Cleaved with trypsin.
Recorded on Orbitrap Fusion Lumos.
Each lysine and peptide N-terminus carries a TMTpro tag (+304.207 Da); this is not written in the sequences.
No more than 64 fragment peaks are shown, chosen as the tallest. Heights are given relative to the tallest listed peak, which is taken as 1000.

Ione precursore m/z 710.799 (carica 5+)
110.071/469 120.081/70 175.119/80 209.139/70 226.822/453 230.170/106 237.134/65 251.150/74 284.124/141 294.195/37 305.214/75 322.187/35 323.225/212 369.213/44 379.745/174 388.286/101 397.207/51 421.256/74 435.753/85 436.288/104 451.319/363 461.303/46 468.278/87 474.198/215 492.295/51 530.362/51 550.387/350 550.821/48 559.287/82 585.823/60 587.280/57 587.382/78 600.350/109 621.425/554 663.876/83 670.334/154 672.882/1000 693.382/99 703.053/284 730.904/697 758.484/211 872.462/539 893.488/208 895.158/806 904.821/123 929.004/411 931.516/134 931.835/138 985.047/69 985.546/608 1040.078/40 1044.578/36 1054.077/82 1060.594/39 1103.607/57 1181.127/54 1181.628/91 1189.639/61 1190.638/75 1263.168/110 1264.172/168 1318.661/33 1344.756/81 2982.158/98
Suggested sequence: YSDGFGPKPADIIHVPFNDLHAVK
Reliability: 0.99
Formula: C147[13C]21H256N34[15N]6O43
Calculated monoisotopic mass: 3548.9602 Da
Bonds covered: 14 of 23
Observed mass: 3548.959 Da
Fragment matches:
mz,ion
110.071,immonium H
120.081,immonium F
209.139,int(HV-28)
237.134,int(HV)
251.150,int(IH)
284.124,int(PAD)
305.214,whole tag
322.187,int(LHA)
379.745,y4^2+
397.207,int(PADI)
421.256,int(LHAV)
436.288,y5^2+
451.319,y1
468.278,b1
474.198,int(PFND)
530.362,int(PK)
550.387,y2
550.821,y7^2+
587.280,int(PFNDL)
587.382,int(GPK)
621.425,y3
663.876,y9-18^2+
670.334,b3
672.882,y9^2+
703.053,b14^3+
730.904,b8^2+
758.484,y4
872.462,b11^2+
929.004,b12^2+
985.546,b13^2+
1054.077,b14^2+
1103.607,b15^2+
1344.756,y9